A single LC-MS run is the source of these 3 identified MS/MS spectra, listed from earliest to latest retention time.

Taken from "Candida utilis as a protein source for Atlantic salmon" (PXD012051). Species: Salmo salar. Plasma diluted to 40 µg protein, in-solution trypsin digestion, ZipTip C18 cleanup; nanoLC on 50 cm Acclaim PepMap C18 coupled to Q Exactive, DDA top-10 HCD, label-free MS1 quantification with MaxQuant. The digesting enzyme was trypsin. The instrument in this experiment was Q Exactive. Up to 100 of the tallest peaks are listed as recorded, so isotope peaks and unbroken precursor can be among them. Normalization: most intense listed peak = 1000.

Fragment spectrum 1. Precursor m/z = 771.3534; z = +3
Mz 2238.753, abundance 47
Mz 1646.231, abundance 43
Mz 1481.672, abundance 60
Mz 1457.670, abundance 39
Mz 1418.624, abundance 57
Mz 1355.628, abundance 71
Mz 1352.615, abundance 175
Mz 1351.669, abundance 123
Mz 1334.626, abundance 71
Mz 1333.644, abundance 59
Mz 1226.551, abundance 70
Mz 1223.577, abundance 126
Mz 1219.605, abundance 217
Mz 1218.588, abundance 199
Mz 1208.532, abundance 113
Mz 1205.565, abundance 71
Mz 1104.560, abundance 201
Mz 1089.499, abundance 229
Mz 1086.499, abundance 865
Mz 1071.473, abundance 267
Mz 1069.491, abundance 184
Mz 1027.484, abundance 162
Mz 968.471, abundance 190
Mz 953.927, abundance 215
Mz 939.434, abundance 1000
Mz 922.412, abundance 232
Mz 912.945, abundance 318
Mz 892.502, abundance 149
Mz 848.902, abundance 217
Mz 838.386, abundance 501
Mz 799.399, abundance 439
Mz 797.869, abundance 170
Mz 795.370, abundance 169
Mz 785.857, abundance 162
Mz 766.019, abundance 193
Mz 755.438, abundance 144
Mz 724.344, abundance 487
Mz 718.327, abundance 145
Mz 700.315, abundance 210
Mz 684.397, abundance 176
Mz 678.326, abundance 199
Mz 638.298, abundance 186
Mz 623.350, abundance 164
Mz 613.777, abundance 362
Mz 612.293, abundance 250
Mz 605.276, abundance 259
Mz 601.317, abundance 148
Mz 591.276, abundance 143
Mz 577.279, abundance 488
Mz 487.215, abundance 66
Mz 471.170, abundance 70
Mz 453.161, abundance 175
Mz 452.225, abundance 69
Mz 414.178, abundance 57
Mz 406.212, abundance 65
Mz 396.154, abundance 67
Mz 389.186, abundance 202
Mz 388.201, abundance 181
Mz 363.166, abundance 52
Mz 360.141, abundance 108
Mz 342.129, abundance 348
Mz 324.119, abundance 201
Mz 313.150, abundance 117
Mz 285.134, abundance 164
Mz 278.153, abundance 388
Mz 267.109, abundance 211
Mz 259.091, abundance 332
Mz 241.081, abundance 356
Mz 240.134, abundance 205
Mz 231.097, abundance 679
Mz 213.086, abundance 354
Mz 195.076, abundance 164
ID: EETEKTIEEHFTNFGNQMK [confident, 99%]
Modified residues: none
Mass error: -1.9 ppm
Matched intensity: 66%
Bonds covered: 12 of 18
Specificity: one end was not made by the enzyme
Stretches of unproven order: E4-T6, I7-E8, G15-N16, M18-K19
Ions assigned: 939.434 -> y8, 1086.499 -> y9, 231.097 -> a2, 838.386 -> y7, 577.279 -> y5, 724.344 -> y6, 278.153 -> y2, 613.777 -> b10++, 241.081 -> b2-H2O, 342.129 -> b3-H2O, 259.091 -> b2, 1071.473 -> b9-H2O, 605.276 -> b10-NH3++, 612.293 -> y10++, 922.412 -> y8-NH3, 1089.499 -> b9, 953.927 -> b16++, 267.109 -> EH internal, 700.315 -> b6-H2O, 389.186 -> y3-NH3, 1069.491 -> y9-NH3, 388.201 -> y3-H2O, 1352.615 -> y11, 797.869 -> y13++, 285.134 -> HF internal, 785.857 -> b13-H2O++, 1027.484 -> y17++, 718.327 -> b6, 1223.577 -> y10, 1208.532 -> b10-H2O, 360.141 -> b3, 1205.565 -> y10-H2O, 1355.628 -> b11-H2O, 1226.551 -> b10, 471.170 -> b4-H2O, 396.154 -> EEH internal, 406.212 -> y3, 414.178 -> EHF internal, 363.166 -> FTN internal

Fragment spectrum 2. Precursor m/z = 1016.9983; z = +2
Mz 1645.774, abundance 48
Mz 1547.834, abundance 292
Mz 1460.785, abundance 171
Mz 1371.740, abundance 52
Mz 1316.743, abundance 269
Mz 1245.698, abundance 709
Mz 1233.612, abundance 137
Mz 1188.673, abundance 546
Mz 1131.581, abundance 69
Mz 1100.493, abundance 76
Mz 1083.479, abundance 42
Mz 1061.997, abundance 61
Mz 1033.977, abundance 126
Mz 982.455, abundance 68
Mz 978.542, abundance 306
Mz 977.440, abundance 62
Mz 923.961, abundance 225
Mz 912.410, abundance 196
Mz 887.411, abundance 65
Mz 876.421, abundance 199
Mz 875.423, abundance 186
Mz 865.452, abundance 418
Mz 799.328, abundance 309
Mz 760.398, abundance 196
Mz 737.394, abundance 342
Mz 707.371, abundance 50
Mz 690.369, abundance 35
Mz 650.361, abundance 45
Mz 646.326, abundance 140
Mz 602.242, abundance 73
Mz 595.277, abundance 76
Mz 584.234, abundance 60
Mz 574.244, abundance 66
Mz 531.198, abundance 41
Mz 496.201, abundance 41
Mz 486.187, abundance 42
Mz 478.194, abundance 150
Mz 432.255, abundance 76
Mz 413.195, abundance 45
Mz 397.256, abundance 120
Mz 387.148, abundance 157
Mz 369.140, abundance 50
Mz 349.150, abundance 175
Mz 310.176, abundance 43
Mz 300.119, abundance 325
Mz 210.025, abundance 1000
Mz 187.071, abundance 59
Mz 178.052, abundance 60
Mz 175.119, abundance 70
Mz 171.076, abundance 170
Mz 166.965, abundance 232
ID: GEP[+15.9949]GESGSAGPLLQSAFSVAR [probable, 90%]
Modified residues: oxidation on P3
Mass error: -2.0 ppm
Matched intensity: 49%
Bonds covered: 13 of 20
Stretches of unproven order: G1-E2, G4-E5, G7-S8, P11-L12, A16-F17, S18-A20
Ions assigned: 1245.698 -> y12, 1188.673 -> y11, 865.452 -> y8, 737.394 -> y7, 300.119 -> b3, 978.542 -> y9, 1547.834 -> y16, 1316.743 -> y13, 923.961 -> y19++, 1460.785 -> y15, 171.076 -> P[+15.9949]G internal, 387.148 -> P[+15.9949]GES internal, 432.255 -> y4, 175.119 -> y1, 187.071 -> b2, 650.361 -> y6, 486.187 -> b5

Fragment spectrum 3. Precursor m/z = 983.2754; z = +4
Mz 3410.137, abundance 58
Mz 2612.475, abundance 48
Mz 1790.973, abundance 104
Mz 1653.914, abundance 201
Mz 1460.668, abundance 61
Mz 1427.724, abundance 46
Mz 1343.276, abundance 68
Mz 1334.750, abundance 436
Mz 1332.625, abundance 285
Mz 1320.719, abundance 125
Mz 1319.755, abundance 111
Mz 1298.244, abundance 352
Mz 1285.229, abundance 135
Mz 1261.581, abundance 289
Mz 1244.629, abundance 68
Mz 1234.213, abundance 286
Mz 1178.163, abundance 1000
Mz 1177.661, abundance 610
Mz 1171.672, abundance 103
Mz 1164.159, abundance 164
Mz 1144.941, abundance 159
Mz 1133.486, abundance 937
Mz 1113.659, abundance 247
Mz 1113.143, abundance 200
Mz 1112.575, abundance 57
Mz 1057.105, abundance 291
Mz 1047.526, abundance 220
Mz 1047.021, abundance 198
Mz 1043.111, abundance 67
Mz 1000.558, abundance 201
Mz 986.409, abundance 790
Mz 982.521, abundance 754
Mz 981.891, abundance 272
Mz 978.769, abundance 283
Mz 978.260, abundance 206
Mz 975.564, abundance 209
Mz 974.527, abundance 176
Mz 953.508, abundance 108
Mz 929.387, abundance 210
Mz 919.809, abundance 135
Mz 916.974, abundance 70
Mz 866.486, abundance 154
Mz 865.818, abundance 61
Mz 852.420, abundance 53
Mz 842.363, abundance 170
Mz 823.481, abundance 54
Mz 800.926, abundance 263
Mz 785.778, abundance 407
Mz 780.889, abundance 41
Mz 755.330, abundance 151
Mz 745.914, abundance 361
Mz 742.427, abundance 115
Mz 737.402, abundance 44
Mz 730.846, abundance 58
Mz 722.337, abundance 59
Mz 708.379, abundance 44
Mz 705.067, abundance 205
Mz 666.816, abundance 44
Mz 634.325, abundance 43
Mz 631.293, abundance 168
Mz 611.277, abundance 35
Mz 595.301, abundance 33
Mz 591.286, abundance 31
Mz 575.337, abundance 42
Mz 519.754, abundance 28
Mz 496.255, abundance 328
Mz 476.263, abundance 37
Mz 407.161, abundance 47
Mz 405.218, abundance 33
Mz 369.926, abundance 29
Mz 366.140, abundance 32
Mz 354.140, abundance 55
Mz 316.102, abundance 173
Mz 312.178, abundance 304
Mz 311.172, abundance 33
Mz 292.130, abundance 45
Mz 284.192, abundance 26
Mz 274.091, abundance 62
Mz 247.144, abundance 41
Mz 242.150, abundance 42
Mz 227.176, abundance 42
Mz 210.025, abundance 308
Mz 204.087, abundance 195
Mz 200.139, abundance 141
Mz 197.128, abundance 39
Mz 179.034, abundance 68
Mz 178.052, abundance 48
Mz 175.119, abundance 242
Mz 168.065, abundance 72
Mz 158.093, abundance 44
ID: VPAHAVITRPETRGDVVSILLELQAKFGSSGSDSSFR as its M+3 isotope [confident, 99%]
Modified residues: none
Matched intensity: 53%
Bonds covered: 19 of 36
Stretches of unproven order: V1-P2, A3-H4, I7-E11, T12-D15, V16-L21, G31-S32, S34-F36
Ions assigned: 1178.163 -> b22++ isotope, 1133.486 -> y11, 986.409 -> y10, 982.521 -> prec++++, 1177.661 -> b22++, 1298.244 -> b24++, 496.255 -> y4, 1261.581 -> y12, 1234.213 -> b23++, 1332.625 -> y13, 800.926 -> b15++, 175.119 -> y1, 929.387 -> y9, 978.260 -> prec-NH3++++, 1113.143 -> b21++, 842.363 -> y8, 631.293 -> y12++, 755.330 -> y7, 200.139 -> AK internal, 742.427 -> b21+++, 1171.672 -> b11, 1460.668 -> y14, 865.818 -> b24+++, 722.337 -> y14-NH3++, 730.846 -> y14++, 292.130 -> FGS internal, 666.816 -> y13++, 158.093 -> y1-NH3, 227.176 -> IL internal, 242.150 -> LQ internal, 575.337 -> b6, 197.128 -> b2, 476.263 -> b5, 611.277 -> y5, 405.218 -> b4